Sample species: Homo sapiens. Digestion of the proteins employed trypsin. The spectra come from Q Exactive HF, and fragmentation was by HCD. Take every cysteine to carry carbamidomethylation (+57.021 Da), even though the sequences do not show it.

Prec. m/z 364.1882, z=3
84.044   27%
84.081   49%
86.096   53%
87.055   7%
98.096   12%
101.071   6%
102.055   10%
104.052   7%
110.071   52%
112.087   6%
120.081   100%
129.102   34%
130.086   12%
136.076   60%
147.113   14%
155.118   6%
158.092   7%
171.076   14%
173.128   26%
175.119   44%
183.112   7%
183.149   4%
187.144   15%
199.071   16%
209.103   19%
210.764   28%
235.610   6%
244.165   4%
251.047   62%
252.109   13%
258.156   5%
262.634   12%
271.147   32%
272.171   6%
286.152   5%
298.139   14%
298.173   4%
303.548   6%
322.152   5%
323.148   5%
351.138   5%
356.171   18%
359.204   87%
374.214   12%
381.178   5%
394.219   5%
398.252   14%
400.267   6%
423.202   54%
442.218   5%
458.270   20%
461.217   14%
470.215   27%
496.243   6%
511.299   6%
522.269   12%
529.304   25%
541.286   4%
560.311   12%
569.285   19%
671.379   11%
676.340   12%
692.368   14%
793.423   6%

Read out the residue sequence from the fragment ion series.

Neutral mass 1089.543 Da (precursor m/z 364.1882, 3+).

y ions in order from the C-terminus, measured from water plus a proton (19.018):
y1 175.119: +156.101 = R
y2 322.152: +147.033 = M(+15.99)
y3 423.202: +101.050 = T
y4 522.269: +99.067 = V
What remains between the final y ion and the whole peptide (MH+)? 568.28 = a stretch of undetermined residues

For the b series, read from the N-terminus and start from a proton (1.007):
b? 356.171: +355.164 = a stretch of undetermined residues
b? 470.215: +114.044 = N
b? 569.285: +99.070 = V

So far the sequence reads {355.164}NVVTM(+15.99)R, with masses in place of the unread parts.

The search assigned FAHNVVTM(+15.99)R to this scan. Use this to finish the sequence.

355.164 Da is FAH, whose residues add up to 355.164.
Its calculated mass is 1089.539 Da, and the precursor gives 1089.543.

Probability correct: 0.99
Fragment matches:
175.119 y1 +R
322.152 y2 +M(+15.99)
423.202 y3 +T
522.269 y4 +V
356.171 b3 +FAH
470.215 b4 +N
235.610 b4^2
569.285 b5 +V
158.092 y1-17
258.156 y2-64
359.204 y3-64
458.270 y4-64
671.379 y6-64
442.218 a4
541.286 a5
323.148 internal AHN
87.055 imm(N)
104.052 imm(M)
110.071 imm(H)
112.087 imm(R-17)
120.081 imm(F)